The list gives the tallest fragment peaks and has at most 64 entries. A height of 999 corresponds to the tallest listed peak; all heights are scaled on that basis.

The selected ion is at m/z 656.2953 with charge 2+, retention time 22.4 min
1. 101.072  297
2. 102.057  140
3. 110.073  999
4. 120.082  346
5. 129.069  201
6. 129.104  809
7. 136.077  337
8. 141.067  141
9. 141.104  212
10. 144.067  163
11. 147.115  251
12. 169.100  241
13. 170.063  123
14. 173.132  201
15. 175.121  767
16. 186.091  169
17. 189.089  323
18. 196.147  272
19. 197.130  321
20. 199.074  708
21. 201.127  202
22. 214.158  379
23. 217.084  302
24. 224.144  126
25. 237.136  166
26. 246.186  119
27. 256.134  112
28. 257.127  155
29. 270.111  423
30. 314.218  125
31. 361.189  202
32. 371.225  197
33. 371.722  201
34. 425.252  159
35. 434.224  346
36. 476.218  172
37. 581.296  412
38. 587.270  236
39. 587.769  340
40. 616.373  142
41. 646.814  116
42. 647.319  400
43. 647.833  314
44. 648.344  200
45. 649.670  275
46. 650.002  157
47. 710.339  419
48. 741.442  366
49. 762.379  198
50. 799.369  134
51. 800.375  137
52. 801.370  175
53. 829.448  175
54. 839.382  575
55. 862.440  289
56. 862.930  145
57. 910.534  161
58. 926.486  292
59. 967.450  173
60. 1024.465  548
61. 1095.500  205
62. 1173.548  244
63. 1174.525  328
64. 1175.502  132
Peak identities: 175.121 -> y1 +R; 434.224 -> y4 +GAM; 581.296 -> y5 +F; 710.339 -> y6 +E; 839.382 -> y7 +E; 967.450 -> y8 +Q; 1024.465 -> y9 +G; 1095.500 -> y10 +A; 217.084 -> b2 +DT; 199.074 -> b2-H2O; 270.111 -> b3-H2O; 189.089 -> a2; 257.127 -> internal AGQ; 101.072 -> immonium Q; 102.057 -> immonium E; 120.082 -> immonium F
Proposed sequence: DTAGQEEFGAMR (confident, 99%)
Modifications: none; Chemical formula: C53H82N16O21S; Backbone bonds with an ion: 8 of 11; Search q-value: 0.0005; Observed mass: 1310.576 Da; Specificity: one end was not made by the enzyme; Stretches of unproven order: D1-T2, G9-M11

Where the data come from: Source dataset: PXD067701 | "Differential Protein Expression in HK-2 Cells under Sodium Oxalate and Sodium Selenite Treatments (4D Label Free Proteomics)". Sample organism: Homo sapiens. The protein sample was treated with trypsin for digestion. MS/MS on Q Exactive, fragmentation by HCD.